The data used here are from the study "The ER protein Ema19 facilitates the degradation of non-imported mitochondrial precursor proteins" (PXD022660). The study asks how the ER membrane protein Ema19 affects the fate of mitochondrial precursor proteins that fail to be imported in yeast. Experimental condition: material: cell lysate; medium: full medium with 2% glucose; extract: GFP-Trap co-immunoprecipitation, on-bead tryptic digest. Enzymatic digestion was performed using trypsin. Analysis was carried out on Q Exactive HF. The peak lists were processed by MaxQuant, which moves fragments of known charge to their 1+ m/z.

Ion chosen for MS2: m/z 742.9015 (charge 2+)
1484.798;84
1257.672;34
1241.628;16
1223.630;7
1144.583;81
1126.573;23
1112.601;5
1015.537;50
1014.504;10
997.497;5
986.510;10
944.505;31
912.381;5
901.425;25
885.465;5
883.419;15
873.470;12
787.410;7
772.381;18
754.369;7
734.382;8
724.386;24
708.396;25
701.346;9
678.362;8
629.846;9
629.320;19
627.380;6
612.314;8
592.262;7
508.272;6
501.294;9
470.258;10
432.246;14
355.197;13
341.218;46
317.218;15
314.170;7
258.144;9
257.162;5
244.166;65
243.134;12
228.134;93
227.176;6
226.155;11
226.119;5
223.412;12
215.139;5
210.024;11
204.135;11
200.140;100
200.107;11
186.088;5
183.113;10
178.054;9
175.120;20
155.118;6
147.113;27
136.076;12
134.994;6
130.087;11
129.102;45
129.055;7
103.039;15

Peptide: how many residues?
Its length is 13 residues.

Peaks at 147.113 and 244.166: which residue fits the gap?
The spacing comes out at 97.053. That corresponds to proline (P), residue mass 97.053.

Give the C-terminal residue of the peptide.
Lysine (K)

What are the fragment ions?
147.113 y1, 244.166 y2, 501.294 y4, 873.470 y7, 944.505 y8, 1015.537 y9, 508.272 y9++, 1144.583 y10, 1257.672 y11, 228.134 b2, 341.218 b3, 470.258 b4, 1112.601 b10, 1241.628 b11, 129.102 y1-H2O, 130.087 y1-NH3, 226.155 y2-H2O, 355.197 y3-H2O, 1126.573 y10-H2O, 1223.630 b11-H2O, 612.314 b11-H2O++, 200.140 a2, 734.382 precursor-NH3++, 1484.798 precursor, 215.139 int(IE-CO), 227.176 int(LI), 243.134 int(IE), 258.144 int(KE), 314.170 int(IEA)

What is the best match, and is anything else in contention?
NLIEAAEDKKEPK
Confidence: high, 99%
Not ruled out: none

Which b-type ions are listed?
b2, b3, b4, b10 and b11.

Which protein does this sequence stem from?
eIF-2-alpha kinase activator GCN1 (GCN1, P33892, Saccharomyces cerevisiae), residues 1371 to 1383.